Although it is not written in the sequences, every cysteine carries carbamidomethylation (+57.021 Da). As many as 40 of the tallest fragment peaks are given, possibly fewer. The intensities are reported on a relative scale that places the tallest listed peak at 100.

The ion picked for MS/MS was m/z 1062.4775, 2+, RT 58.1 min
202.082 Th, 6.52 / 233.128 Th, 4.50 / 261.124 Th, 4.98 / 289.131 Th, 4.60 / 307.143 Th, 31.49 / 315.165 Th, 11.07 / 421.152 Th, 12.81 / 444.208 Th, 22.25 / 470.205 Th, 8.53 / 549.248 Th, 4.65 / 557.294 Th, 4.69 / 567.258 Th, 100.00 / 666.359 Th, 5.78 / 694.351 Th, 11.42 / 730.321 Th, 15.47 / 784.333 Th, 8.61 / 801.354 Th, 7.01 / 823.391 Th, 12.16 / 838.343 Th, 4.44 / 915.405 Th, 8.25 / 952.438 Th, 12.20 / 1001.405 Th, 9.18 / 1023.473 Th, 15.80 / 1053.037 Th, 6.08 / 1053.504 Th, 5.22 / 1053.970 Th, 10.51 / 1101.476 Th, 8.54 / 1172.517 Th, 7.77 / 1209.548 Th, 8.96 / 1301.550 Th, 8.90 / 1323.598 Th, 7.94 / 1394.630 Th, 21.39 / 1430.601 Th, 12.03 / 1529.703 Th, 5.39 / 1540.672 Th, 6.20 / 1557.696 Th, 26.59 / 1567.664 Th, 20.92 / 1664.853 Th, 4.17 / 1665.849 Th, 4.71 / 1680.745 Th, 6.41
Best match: NSLEIHEEAWNAYPYCK (high)
Mods: only the fixed ones; Elemental formula: C95H134N24O30S; Mass error: -0.7 ppm; Share of listed intensity explained: 93%; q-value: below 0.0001; Protein match: Phosphatidylinositol transfer protein N-terminal domain-containing protein (100118122, A0A7M7GCT6); Position in protein: 84-100; Taxon: Nasonia vitripennis; Neutral mass: 2122.940 Da; Order not fixed by the main ion series: N1-S2, C16-K17
Labelled peaks:
  567.258 y4
  307.143 y2
  1557.696 b13
  444.208 b4
  1394.630 b12
  1567.664 y12
  1023.473 b9
  730.321 y5
  421.152 internal-PYC
  952.438 b8
  823.391 b7
  1430.601 y11
  694.351 b6
  315.165 b3
  1053.970 precursor-NH3++
  1209.548 b10
  1301.550 y10
  784.333 y12++
  1101.476 y8
  470.205 y3
  915.405 y7
  1323.598 b11
  1172.517 y9
  801.354 y6
  202.082 b2
  1680.745 y13
  1540.672 b13-NH3
  666.359 a6
  1529.703 a13
  261.124 internal-YP
  557.294 b5
  549.248 y4-H2O
  289.131 y2-H2O
  233.128 internal-YP-CO

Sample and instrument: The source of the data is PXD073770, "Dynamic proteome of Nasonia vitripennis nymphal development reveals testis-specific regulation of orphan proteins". Sample: Nasonia vitripennis. Digest: trypsin. Which instrument? Q Exactive HF.